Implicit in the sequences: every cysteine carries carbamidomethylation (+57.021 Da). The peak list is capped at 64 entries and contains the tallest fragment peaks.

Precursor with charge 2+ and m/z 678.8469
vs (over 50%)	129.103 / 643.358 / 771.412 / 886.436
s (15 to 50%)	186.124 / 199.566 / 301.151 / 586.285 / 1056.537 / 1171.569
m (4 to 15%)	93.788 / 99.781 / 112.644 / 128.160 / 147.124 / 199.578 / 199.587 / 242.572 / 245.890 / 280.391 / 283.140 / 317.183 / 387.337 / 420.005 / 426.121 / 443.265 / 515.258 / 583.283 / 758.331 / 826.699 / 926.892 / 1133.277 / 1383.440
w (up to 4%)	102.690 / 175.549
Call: GKDGIDGAP[+15.9949]GRP[+15.9949]GK [about even]
Neutral mass: 1355.679 Da
Ion assignments:
129.103 → y1-H2O
186.124 → b2
283.140 → b3-H2O
301.151 → b3
317.183 → y3
586.285 → b6
643.358 → y6
771.412 → y8
886.436 → y9
1056.537 → y11
1171.569 → y12

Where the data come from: Taxonomy: Schistosoma mansoni. Experimental condition: material: esophageal fragment; time: adult, 45 days after mouse infection. The proteins had been digested by trypsin.